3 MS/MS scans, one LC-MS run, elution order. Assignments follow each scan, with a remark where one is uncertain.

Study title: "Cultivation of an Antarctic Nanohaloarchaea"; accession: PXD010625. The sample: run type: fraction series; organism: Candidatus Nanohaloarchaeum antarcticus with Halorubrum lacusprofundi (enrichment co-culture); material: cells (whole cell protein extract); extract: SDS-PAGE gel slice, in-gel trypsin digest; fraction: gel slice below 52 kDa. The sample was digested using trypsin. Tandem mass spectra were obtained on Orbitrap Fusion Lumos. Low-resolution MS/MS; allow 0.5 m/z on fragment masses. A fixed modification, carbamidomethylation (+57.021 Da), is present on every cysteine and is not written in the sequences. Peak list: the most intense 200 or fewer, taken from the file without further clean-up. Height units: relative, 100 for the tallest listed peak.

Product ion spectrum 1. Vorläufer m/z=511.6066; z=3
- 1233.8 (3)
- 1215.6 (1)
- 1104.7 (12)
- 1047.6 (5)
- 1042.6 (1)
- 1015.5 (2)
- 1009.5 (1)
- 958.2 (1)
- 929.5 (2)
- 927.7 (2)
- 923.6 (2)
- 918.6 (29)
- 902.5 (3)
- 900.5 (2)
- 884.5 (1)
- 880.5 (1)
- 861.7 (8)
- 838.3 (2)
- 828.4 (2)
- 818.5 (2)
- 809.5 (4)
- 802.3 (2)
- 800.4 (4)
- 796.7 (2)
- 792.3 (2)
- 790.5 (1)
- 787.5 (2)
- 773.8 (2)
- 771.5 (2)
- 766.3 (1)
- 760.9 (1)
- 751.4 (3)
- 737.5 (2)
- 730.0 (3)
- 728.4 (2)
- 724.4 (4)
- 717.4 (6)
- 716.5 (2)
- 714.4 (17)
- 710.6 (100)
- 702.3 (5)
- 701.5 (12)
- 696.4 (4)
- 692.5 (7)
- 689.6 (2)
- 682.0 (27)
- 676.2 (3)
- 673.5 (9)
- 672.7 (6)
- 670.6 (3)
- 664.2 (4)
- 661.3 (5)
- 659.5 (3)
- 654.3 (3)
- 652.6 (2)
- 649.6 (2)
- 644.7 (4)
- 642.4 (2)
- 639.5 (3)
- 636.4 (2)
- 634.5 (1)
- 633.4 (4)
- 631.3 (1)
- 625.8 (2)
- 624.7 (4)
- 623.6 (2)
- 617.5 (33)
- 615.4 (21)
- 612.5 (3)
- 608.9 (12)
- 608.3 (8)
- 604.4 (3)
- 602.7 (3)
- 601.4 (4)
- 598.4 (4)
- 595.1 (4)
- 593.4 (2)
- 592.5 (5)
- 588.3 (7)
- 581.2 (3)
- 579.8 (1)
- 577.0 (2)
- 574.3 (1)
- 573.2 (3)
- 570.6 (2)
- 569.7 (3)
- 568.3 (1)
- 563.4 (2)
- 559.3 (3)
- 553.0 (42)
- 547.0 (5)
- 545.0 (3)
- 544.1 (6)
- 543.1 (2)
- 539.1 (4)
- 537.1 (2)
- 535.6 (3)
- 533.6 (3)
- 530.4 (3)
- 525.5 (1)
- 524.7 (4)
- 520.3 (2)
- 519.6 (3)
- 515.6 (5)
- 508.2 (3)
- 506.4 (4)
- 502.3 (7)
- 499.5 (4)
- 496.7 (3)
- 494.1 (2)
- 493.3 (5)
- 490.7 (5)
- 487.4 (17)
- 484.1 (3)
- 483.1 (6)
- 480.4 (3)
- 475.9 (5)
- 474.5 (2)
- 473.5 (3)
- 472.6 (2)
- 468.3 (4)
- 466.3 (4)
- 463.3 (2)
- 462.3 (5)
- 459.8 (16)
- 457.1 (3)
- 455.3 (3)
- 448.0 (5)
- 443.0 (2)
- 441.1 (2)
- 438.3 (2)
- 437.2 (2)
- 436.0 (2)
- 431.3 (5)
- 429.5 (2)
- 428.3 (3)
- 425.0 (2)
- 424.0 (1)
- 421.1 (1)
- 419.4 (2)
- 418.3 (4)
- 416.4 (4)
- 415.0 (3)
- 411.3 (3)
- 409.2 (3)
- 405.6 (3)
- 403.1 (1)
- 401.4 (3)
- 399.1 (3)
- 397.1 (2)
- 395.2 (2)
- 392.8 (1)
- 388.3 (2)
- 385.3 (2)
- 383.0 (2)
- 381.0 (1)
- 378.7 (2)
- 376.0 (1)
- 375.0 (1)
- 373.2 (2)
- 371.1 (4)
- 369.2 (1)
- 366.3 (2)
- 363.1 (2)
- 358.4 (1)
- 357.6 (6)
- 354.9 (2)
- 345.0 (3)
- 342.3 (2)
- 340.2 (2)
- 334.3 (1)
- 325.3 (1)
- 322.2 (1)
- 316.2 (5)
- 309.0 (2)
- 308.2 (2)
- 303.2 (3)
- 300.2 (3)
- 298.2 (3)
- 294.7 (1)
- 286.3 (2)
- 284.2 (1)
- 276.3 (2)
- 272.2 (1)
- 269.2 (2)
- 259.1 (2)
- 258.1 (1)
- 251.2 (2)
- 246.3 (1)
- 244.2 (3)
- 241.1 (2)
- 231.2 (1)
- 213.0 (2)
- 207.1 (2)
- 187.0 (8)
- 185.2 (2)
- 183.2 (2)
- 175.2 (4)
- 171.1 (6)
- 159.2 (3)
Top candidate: no reliable match

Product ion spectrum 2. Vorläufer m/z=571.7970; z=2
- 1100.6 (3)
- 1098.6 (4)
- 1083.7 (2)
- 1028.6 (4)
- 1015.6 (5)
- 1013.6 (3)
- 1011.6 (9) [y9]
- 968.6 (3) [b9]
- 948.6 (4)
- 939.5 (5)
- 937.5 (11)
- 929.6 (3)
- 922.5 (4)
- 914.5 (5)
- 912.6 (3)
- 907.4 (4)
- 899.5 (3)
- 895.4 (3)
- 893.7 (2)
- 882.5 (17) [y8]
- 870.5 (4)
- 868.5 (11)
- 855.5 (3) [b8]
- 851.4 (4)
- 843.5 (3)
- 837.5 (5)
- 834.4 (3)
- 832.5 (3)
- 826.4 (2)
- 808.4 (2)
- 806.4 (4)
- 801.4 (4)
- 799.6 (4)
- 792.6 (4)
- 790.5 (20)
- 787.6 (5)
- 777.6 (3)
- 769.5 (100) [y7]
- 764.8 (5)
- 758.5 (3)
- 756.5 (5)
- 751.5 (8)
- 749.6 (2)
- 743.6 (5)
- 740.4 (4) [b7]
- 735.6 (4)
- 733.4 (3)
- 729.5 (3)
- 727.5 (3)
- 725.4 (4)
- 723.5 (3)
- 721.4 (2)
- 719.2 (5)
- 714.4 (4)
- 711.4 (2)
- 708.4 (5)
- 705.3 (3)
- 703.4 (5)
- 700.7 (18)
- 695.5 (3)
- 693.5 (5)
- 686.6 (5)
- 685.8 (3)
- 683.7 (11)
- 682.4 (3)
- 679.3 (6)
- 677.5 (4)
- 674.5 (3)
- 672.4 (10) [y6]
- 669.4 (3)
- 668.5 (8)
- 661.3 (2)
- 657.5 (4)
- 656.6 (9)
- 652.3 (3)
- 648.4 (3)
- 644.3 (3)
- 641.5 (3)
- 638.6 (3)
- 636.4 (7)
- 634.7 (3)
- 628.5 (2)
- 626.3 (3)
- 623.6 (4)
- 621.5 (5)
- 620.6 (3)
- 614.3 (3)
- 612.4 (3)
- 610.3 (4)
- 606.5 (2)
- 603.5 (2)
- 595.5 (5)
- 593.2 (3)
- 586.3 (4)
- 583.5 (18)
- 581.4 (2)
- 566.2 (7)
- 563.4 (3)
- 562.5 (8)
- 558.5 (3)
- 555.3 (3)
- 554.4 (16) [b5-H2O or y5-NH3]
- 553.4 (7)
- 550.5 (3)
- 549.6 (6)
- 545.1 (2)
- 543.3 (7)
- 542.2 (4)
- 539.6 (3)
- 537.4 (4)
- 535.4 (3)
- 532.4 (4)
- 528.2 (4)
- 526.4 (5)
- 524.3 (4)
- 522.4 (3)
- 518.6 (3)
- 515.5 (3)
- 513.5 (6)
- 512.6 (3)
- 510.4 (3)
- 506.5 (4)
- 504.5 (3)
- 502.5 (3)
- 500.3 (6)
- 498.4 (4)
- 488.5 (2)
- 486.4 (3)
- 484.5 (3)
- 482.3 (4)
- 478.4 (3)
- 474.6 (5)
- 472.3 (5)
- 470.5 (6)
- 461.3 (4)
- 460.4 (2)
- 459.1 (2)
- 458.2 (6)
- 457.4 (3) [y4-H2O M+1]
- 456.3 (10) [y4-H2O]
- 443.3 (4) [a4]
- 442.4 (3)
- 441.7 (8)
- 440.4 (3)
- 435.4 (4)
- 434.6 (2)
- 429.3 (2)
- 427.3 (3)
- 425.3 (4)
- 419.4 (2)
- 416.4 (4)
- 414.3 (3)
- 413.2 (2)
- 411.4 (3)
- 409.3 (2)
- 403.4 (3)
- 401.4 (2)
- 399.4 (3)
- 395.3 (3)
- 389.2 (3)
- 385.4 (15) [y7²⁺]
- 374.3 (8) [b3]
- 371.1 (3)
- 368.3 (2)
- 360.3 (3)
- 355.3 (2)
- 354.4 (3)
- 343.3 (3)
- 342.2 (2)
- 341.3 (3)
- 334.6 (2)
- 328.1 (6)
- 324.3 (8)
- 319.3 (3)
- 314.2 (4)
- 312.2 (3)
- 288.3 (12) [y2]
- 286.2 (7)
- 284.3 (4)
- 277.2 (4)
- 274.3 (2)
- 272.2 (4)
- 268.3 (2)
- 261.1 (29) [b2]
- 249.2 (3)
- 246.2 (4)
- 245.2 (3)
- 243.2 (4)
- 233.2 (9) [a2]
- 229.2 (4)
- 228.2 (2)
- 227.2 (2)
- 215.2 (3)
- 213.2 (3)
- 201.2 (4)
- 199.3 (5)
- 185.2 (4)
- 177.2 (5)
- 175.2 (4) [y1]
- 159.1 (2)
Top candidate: MELPTPADLR (confidence 99%)
Error: -0.6 ppm; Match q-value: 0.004

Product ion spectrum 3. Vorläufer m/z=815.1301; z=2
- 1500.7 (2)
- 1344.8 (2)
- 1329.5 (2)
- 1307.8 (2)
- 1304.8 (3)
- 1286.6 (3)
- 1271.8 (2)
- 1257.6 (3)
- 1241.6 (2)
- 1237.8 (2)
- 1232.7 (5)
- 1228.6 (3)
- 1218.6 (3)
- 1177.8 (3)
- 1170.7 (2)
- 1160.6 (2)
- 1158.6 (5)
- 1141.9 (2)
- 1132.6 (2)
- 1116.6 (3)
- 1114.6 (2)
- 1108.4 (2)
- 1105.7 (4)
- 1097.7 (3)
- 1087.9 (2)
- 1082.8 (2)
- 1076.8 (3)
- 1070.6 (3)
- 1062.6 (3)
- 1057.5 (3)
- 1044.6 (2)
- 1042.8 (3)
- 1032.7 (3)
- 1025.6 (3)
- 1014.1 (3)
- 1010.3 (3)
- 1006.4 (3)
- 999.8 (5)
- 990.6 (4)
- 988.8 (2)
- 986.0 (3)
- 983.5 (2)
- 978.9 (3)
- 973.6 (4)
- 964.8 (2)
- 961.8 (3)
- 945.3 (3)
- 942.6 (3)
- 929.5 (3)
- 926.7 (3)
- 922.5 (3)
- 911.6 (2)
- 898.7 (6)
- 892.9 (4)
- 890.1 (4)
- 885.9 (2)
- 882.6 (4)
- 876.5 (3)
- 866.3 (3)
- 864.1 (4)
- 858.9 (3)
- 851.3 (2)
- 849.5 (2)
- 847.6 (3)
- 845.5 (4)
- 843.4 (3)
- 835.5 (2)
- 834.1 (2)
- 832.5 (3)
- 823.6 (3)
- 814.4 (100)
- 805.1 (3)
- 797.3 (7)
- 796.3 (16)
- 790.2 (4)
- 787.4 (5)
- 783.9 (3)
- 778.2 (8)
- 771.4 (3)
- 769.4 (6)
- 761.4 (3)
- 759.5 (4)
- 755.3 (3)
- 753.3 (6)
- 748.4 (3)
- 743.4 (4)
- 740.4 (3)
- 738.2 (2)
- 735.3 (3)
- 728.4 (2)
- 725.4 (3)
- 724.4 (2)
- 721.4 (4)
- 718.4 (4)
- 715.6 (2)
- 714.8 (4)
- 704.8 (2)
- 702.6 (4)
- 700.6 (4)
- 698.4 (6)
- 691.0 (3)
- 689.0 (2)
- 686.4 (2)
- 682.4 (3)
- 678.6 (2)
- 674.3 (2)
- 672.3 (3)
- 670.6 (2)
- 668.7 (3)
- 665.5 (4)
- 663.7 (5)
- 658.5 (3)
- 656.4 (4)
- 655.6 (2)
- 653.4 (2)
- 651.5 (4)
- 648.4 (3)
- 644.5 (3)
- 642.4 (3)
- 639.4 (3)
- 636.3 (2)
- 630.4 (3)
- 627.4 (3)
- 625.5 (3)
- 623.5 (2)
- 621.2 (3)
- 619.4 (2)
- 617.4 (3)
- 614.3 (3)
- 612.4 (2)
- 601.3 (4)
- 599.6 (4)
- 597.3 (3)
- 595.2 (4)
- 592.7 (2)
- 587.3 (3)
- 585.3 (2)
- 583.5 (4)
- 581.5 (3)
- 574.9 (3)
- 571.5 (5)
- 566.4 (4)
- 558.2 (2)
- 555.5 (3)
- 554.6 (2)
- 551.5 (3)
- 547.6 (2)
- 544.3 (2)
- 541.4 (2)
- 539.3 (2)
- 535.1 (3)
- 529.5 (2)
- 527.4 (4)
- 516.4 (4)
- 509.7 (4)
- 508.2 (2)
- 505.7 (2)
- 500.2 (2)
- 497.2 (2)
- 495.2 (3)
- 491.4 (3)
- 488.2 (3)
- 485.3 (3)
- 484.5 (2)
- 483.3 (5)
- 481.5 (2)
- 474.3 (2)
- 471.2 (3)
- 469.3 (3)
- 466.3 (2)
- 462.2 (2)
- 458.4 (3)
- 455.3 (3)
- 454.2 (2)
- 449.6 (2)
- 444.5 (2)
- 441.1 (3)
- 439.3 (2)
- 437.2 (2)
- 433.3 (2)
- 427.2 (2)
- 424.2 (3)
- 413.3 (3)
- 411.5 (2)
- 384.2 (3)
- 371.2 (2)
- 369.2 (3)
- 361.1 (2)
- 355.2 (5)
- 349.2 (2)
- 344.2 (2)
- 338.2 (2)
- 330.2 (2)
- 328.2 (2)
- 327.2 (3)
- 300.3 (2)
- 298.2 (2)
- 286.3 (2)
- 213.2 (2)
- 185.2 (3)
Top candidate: no peptide assigned